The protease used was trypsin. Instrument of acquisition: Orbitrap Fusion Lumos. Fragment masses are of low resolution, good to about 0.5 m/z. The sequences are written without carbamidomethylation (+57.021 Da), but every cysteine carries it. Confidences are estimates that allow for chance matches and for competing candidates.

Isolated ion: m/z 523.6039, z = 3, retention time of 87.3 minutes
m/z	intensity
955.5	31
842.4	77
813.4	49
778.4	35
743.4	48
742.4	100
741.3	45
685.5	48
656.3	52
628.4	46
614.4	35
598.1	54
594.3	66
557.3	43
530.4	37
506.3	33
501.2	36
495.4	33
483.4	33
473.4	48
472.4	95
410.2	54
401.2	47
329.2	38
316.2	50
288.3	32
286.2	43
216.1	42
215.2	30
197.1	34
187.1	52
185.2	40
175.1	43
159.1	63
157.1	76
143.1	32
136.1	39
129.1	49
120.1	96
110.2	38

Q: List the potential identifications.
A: DAVSQIITFGTM(+15.99)AAK (0.99)

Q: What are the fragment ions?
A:
m/z 120.1: imm(F)
m/z 129.1: y1-18
m/z 159.1: a2
m/z 187.1: b2
m/z 286.2: b3
m/z 501.2: b5
m/z 594.3: y6
m/z 614.4: b6
m/z 741.3: y7
m/z 842.4: y8
m/z 955.5: y9

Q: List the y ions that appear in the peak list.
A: y6, y7, y8 and y9.

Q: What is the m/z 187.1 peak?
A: m/z 187.1 is due to b2, that is, the first 2 residues (DA), charge 1+.

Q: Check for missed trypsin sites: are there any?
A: No site was missed.